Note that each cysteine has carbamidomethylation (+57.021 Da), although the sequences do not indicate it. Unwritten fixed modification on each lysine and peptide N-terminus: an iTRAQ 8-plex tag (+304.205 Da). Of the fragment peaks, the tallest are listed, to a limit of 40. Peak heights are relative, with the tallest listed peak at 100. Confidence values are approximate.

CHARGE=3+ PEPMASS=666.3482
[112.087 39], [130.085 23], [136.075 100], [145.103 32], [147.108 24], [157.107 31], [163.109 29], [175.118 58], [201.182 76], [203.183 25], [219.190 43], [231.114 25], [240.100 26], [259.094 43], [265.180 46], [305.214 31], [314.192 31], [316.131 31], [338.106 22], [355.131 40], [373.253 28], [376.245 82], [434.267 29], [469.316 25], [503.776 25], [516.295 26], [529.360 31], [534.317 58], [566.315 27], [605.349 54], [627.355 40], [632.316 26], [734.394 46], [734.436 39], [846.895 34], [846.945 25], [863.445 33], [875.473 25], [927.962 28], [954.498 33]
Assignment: ATGAEEYAQQDVVRR
ID confidence: 99%
Formula: C77[13C]7H137N26[15N]O29 | Calculated monoisotopic mass: 1996.0281 Da | Intensity explained: 48% | Backbone bonds with an ion: 7 of 14 | Precursor neutral mass: 1996.023 Da
Fragment annotation:
m/z 112.087: Imm-R-NH3
m/z 136.075: Imm-Y
m/z 157.107: y1-H2O
m/z 175.118: y1
m/z 265.180: y4(2+)
m/z 314.192: y2-NH3
m/z 376.245: b1
m/z 529.360: y4
m/z 534.317: b3
m/z 605.349: b4
m/z 627.355: y5-NH3
m/z 632.316: y10(2+)
m/z 734.394: b5
m/z 863.445: b6
m/z 954.498: y8-NH3

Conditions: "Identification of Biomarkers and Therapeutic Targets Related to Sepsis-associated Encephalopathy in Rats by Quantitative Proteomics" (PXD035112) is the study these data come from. Taxonomy: Rattus norvegicus. Experimental condition: strain: Sprague-Dawley; material: whole brain tissue; time: 24 h after surgery; mixed groups: cecal ligation and puncture sepsis and sham surgery. The protease here was trypsin. Analysis was carried out on TripleTOF 5600.